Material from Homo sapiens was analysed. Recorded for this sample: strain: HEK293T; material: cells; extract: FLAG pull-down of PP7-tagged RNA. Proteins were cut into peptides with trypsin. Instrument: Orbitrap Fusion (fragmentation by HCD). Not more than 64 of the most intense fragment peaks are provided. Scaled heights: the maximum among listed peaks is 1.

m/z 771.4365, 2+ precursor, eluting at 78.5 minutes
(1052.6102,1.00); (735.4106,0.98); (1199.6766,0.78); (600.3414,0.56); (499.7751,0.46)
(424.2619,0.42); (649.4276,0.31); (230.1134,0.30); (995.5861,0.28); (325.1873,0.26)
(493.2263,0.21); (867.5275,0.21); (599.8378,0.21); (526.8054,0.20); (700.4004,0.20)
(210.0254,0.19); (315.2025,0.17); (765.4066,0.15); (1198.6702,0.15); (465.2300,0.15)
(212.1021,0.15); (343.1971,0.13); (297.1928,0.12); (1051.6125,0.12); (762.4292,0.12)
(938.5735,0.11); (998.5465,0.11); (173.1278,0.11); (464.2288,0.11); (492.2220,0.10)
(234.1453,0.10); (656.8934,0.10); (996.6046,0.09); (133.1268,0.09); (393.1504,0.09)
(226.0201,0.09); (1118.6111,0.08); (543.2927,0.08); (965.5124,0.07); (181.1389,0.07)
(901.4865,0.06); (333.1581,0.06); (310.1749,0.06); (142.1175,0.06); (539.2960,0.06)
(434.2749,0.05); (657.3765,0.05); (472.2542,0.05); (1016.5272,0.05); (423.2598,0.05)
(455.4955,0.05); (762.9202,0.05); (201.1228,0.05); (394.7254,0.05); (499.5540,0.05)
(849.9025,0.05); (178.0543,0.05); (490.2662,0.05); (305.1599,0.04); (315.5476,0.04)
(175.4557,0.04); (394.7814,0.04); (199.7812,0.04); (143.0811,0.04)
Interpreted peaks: 181.1389 = y1 +R(+6), 424.2619 = y4 +TAA, 735.4106 = y7 +PVD, 867.5275 = y8 +K(+4), 938.5735 = y9 +A, 995.5861 = y10 +G, 1052.6102 = y11 +G, 526.8054 = y11++, 1199.6766 = y12 +F, 600.3414 = y12++, 700.4004 = y14++ +SI, 143.0811 = b2 +AA, 230.1134 = b3 +S, 343.1971 = b4 +I, 490.2662 = b5 +F, 1118.6111 = b12, 212.1021 = b3-H2O, 325.1873 = b4-H2O, 472.2542 = b5-H2O, 315.2025 = a4, 762.4292 = precursor-H2O++, 762.9202 = precursor-NH3++, 173.1278 = int SI-CO, 201.1228 = int SI, 333.1581 = int FGGA
Best match: AASIFGGAK(+4)PVDTAAR(+6), confident, 99%
Modifications: a SILAC label on K9 and a heavy SILAC label on R16
Chemical formula: C61[13C]6H106[2H]4N20O21
Monoisotopic mass: 1540.8607 Da
Source protein: Eukaryotic translation initiation factor 4B (EIF4B, P23588)
Neutral mass: 1540.858 Da
Order not shown by the fragments: P10-D12, T13-A15